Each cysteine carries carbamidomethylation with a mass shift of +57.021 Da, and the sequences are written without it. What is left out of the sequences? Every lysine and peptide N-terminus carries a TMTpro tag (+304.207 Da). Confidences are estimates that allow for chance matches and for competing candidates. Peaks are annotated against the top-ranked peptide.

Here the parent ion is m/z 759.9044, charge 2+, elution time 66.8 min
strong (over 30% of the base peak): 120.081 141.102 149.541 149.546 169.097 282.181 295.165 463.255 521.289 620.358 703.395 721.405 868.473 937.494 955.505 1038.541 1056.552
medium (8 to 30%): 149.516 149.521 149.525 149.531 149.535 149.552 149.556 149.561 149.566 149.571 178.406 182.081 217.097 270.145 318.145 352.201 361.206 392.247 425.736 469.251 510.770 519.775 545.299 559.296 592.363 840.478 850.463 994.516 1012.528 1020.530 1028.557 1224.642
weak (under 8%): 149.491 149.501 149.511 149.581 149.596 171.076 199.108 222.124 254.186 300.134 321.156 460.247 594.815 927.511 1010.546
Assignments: 182.081 = y1 | 295.165 = y2 | 463.255 = y4 | 392.247 = b1 | 521.289 = b2 | 620.358 = b3 | 721.405 = b4 | 868.473 = b5 | 955.505 = b6 | 1056.552 = b7 | 1224.642 = b9 | 703.395 = b4-H2O | 850.463 = b5-H2O | 937.494 = b6-H2O | 1038.541 = b7-H2O | 592.363 = a3 | 840.478 = a5 | 927.511 = a6 | 1028.557 = a7 | 141.102 = PA-CO internal | 169.097 = PA internal | 199.108 = TP internal | 270.145 = TPA internal | 282.181 = PAL internal | 120.081 = Imm-F
Best hit: SEVTFSTPALY
Est. probability: 99%
Formula: C64[13C]7H108N12[15N]2O22
Precursor mass error: +0.3 ppm
Intensity explained: 62%
Bond coverage: 9 of 10
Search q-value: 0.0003
From protein: Long-chain fatty acid transport protein 2 (SLC27A2, O14975)
Protein's organism: Homo sapiens
Termini: one end was not made by the enzyme

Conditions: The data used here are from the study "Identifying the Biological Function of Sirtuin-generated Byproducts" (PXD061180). Biological source: Homo sapiens. Sample details: strain: HCT116; material: cell lysate; extract: soluble fraction after 48-58 °C heat gradient; multiplexed treatments: water control, O-acetyl-ADP-ribose, ADP-ribose, nicotinamide, NAD, AMP (1 mM each). Proteolytic enzyme: trypsin. Fragment spectra were generated by HCD and measured on Orbitrap Fusion Lumos.